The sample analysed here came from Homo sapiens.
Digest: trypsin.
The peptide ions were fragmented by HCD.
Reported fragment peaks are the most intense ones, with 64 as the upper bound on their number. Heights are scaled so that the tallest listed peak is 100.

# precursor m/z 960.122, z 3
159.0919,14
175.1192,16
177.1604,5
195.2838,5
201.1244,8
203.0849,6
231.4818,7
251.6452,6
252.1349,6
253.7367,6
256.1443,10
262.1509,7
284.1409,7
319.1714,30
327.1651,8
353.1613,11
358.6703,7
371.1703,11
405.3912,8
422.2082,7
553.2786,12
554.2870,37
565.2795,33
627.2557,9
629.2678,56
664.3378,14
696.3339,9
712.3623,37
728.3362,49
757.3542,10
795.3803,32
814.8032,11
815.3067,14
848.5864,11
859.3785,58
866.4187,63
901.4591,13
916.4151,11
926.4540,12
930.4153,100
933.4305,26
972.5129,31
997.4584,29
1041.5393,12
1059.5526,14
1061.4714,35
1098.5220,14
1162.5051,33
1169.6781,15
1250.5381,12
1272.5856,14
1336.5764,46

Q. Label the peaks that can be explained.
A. 159.0919 is Imm-W, 175.1192 is y1, 201.1244 is internal LS, 203.0849 is internal MA, 256.1443 is internal PW-CO, 262.1509 is y2, 284.1409 is internal PW, 319.1714 is y3, 327.1651 is internal PTQ, 353.1613 is internal SPW-H2O, 371.1703 is internal SPW, 629.2678 is y5, 664.3378 is y6-CH4SO, 712.3623 is b7, 728.3362 is y6, 795.3803 is y7-CH4SO, 859.3785 is y7, 866.4187 is y8-CH4SO, 930.4153 is y8, 972.5129 is b9, 997.4584 is y9-CH4SO, 1041.5393 is b10-H2O, 1059.5526 is b10, 1162.5051 is y10, 1336.5764 is y12

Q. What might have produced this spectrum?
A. ASPTQNLFLSPWSISSTMAMVYM[+15.9949]GSR
Reliability: confident

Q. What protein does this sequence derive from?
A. Plasminogen activator inhibitor 2 (SERPINB2, P05120), residues 22 to 47.